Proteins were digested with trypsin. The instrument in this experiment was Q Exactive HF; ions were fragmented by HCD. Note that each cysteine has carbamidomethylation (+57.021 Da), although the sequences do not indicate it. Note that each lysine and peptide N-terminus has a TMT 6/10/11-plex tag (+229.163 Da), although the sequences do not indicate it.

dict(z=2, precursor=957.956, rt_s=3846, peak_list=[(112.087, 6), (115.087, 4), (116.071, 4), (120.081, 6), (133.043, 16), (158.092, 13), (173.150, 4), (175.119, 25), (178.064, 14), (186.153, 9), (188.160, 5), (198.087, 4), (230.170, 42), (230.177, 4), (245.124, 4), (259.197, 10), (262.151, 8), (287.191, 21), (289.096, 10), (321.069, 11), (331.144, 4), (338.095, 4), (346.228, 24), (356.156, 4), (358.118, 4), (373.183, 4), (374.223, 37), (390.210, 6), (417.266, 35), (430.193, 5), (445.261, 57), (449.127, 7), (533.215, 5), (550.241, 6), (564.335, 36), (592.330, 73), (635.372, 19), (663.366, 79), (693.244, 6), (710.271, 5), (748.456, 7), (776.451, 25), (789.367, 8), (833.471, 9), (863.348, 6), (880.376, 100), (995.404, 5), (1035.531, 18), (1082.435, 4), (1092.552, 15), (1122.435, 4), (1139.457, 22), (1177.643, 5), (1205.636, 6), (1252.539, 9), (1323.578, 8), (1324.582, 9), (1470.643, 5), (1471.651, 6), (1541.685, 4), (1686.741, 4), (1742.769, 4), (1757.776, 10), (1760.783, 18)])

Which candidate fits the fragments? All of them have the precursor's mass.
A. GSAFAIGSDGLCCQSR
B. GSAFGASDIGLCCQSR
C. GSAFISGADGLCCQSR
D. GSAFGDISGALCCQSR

Final answer: A, GSAFAIGSDGLCCQSR. Matching the b and y ions to the spectrum gives 23 for A, 16 for B, 17 for C and 14 for D.

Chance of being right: 99%
Fragment annotation:
- R-NH3 immonium, 112.087
- F immonium, 120.081
- C(cam) immonium, 133.043
- y1-NH3+, 158.092
- y1+, 175.119
- cleaved tag, 230.170
- y2-NH3+, 245.124
- a1+, 259.197
- y2+, 262.151
- b1+, 287.191
- internal-CQ, 289.096
- internal-CC, 321.069
- internal-GLC, 331.144
- a2+, 346.228
- y3-NH3+, 373.183
- b2+, 374.223
- y3+, 390.210
- a3+, 417.266
- b3+, 445.261
- internal-CCQ, 449.127
- y4-NH3+, 533.215
- y4+, 550.241
- a4+, 564.335
- b4+, 592.330
- a5+, 635.372
- b5+, 663.366
- y5-NH3+, 693.244
- y5+, 710.271
- a6+, 748.456
- b6+, 776.451
- b7+, 833.471
- y7-NH3+, 863.348
- y7+, 880.376
- y8+, 995.404
- b9+, 1035.531
- y9+, 1082.435
- b10+, 1092.552
- y10-NH3+, 1122.435
- y10+, 1139.457
- a11+, 1177.643
- b11+, 1205.636
- y11+, 1252.539
- y12+, 1323.578
- y12+ iso1, 1324.582
- y13+, 1470.643
- y13+ iso1, 1471.651
- y14+, 1541.685